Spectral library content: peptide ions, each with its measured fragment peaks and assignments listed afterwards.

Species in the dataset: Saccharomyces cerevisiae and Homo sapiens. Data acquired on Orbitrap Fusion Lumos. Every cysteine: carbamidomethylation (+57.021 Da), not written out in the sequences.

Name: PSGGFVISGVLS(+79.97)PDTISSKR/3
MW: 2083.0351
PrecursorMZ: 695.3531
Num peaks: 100
157.097 120 a2
159.077 132
159.092 93
167.082 36 b2-H2O
175.119 152 y1
181.098 38
183.150 44
185.092 125 b2
186.088 111
198.088 52
201.124 36
211.145 31
213.087 50
226.120 40
233.125 132
242.150 54
243.134 34
255.145 44
257.125 49
270.109 34
272.107 34
272.173 169
273.120 104
282.108 33
299.136 57 b4
304.164 51 int GFV
321.157 33
326.148 36
342.178 36
344.158 174
349.155 36 int SGGF
359.205 351
361.189 32 int GGFV
364.195 38
370.173 57
380.158 56 int VLS(+79.97)
392.703 40
397.184 33
398.168 31
415.195 112
418.210 61 a5
426.235 35
446.205 87 b5
448.221 56
452.249 88 y8^2
472.289 265
477.279 115 y4
486.760 56 y9-H3PO4^2
500.757 45
516.286 43
517.280 61 a6
543.304 169 y10-H3PO4^2
545.274 164 b6
574.331 39
578.833 53
580.286 126
583.256 46
585.374 252
590.364 74 y5
621.345 35 y12-H3PO4^2
630.311 33
631.317 88
658.357 61 b7
662.695 105 precursor-H3PO4^3
663.030 152 precursor-H3PO4^3+i
664.865 110 y13-H3PO4^2
665.365 115 y13-H3PO4^2+i
687.337 38
691.412 124 y6
698.458 240
699.461 247
721.405 108 y14-H3PO4^2
802.412 100 b9
806.437 76 y7
809.914 46
827.500 362
828.503 445
866.454 47
868.466 46
873.486 35 a10
883.404 46
901.486 111 b10
902.005 38
903.492 177 y8
918.477 32
939.505 35
945.013 68 y19-H3PO4^2
972.513 90 y9-H3PO4
974.569 288
975.573 999
1000.513 51
1045.608 239
1046.610 817
1085.597 236 y10-H3PO4
1089.542 38
1102.573 41
1174.667 31
1231.689 102
1241.692 68 y12-H3PO4
1328.719 147 y13-H3PO4
Est. probability: 99%

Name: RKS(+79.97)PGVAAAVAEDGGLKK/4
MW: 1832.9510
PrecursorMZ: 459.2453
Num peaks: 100
147.113 247 y1
148.797 51
149.045 422
152.975 49
167.056 496
169.098 114
169.134 88
171.114 69
173.092 62
175.119 187
177.426 48
178.273 607
197.129 476
198.548 57
201.088 94
207.033 78
214.119 115 int AAA
214.155 122
221.085 512
223.064 402
225.043 940
226.120 82
226.133 56
226.156 74
227.023 97
232.330 64
239.096 908
242.152 84 int VAA
251.672 143 y5^2
254.654 67 b5-H3PO4^2
271.731 70
275.208 120 y2
281.052 121
282.151 72
295.104 488
299.063 690
300.062 209
304.188 106 b6-H3PO4^2
312.656 82
313.115 125
317.154 87
339.180 229
339.707 81 b7-H3PO4^2
344.978 127
354.227 82 b3-H3PO4
355.071 74
359.029 210
361.145 79
362.065 76
364.702 139 y7-H2O^2
369.123 380
374.699 160
375.226 248 b8-H3PO4^2
379.046 64
388.696 135 b7^2
392.705 79
396.748 97
401.709 999
409.227 107 y8^2
410.217 247
410.744 376 b9-H3PO4^2
424.214 495 b8^2
426.520 84
426.550 73
441.090 162
445.735 229
450.698 187
473.749 115
474.236 74
488.689 78
492.246 94
495.267 119
495.835 450
502.336 403 y5
509.268 283 b10^2
563.296 83 b17^3
565.317 82 y12^2
579.279 359
603.842 95
607.369 74 b6-H3PO4
617.364 557 y6
623.372 72
675.337 87
677.256 196
689.349 77
728.397 214 y7-H2O
746.406 523 y7
776.381 91 b7
799.432 132 y8-H2O
810.668 71
817.443 558 y8
820.474 77 b9-H3PO4
847.422 112 b8
850.807 74
905.418 72
916.507 79 y9
918.456 161 b9
1353.108 66
1438.268 70
1663.789 73
Est. probability: 99%

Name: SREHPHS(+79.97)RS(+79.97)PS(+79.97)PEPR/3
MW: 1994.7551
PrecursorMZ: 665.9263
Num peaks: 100
158.092 14 y1-NH3
175.119 70 y1
227.114 24 b2-NH3
235.119 20
244.142 26 b2
254.162 19 y2-H2O
255.146 34 y2-NH3
272.173 631 y2
274.188 20
283.651 15
327.197 146
345.188 20 a3
358.684 30
373.184 40 b3
384.711 15
388.231 68
464.240 15
480.258 30 y4-H2O
482.249 28 a4
485.241 18 b8-H3PO4^2
485.745 25
494.248 19
498.268 299 y4
510.243 179 b4
513.279 35
516.326 143
519.754 269
528.758 38
544.774 15
548.273 24
548.605 30
554.612 15
558.619 15
561.949 56
562.279 99
566.764 15
567.952 501
568.748 51 b9-H3PO4^2
568.798 18
569.244 59 b9-H3PO4^2+i
573.955 392
577.727 20 y9-H3PO4^2
578.222 20 y9-H3PO4^2+i
579.962 29
580.296 38
580.933 37
586.939 16
588.931 22
589.596 22
594.277 17
594.606 90
594.940 121
596.808 18
600.278 16
600.611 999
602.793 130
605.810 20
606.614 357
608.295 19
611.797 86
613.592 17
616.744 14
616.799 243
627.263 58
627.598 102
633.207 22
633.268 663 precursor-H3PO4^3
639.272 56
645.792 67
651.780 197
653.385 22
654.800 22
660.787 39
682.355 22
694.780 36 y11-H3PO4^2
700.767 68 b11-H3PO4^2
707.332 28
711.343 17
715.839 144
724.844 115
733.852 28
734.846 15
735.302 14
744.356 46 b6
750.828 23
755.820 27
756.319 35
761.378 23
762.319 51 y6
764.827 171
768.415 17
773.832 63
799.814 17
813.376 41 b7-H3PO4
813.814 92 b13-H3PO4^2
856.352 15
862.804 22 b13^2
863.306 26 b13^2+i
1086.486 26
1154.431 16
Est. probability: 99%